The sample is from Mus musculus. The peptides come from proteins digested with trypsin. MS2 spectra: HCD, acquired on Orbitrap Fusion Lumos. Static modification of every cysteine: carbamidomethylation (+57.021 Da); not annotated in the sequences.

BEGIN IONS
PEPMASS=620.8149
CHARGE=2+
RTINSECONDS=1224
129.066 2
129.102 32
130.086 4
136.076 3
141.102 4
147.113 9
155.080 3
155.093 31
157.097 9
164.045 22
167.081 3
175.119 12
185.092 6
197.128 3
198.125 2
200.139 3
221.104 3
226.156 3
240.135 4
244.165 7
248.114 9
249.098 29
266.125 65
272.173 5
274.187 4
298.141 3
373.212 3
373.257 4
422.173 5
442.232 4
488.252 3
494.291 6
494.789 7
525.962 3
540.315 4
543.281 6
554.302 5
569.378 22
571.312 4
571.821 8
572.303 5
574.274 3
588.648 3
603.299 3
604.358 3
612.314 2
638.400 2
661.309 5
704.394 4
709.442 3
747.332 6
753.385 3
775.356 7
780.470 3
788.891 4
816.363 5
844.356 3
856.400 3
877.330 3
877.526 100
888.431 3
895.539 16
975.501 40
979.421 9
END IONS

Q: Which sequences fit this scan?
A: HQPAAS[+79.9663]PVVVR [0.99]

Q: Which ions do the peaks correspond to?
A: {"y(1)": 175.119, "internal PV": 197.128, "internal PAA": 240.135, "b(2)-18": 248.114, "b(2)-17": 249.098, "b(2)": 266.125, "y(2)": 274.187, "y(3)": 373.257, "y(9)(2+)": 488.252, "y(10)-18(2+)": 543.281, "y(5)": 569.378, "prec-98(2+)": 571.821, "b(6)-98": 574.274, "y(6)-98": 638.400, "y(7)-98": 709.442, "y(8)-98": 780.470, "y(9)-98": 877.526, "y(9)": 975.501}